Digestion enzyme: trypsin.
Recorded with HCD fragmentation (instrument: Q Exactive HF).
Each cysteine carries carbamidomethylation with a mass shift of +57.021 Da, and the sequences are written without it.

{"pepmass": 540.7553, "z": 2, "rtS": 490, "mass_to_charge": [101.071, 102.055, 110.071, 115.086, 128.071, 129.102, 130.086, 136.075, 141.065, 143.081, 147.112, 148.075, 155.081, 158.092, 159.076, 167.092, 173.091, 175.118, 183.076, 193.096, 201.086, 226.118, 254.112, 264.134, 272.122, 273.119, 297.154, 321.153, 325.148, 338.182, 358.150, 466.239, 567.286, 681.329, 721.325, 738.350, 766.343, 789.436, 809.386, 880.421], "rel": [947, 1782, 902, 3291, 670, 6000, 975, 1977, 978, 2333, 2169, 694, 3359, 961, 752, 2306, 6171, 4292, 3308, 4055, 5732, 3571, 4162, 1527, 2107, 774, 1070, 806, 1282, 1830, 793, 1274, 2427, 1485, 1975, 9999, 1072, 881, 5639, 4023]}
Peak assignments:
y1 +R 175.118
y2 +Y 338.182
y3 +Q 466.239
y4 +T 567.286
y5 +N 681.329
y6 +G 738.350
y7 +A 809.386
y8 +A 880.421
b2 +EA 201.086
b3 +A 272.122
y1-NH3 158.092
y2-NH3 321.153
y6-NH3 721.325
b2-H2O 183.076
b3-H2O 254.112
b4-H2O 325.148
a1 102.055
a2 173.091
int AA-CO 115.086
int AA 143.081
int GNT 273.119
immonium Q 101.071
immonium Y 136.075
Best match: EAAAGNTQYR
Match probability: 99%
PTMs: none
Calculated monoisotopic mass: 1079.4996 Da
Error: -3.3 ppm
Backbone bonds with an ion: 8 of 9
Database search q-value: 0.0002
Neutral mass: 1079.496 Da
Order not shown by the fragments: E1-A2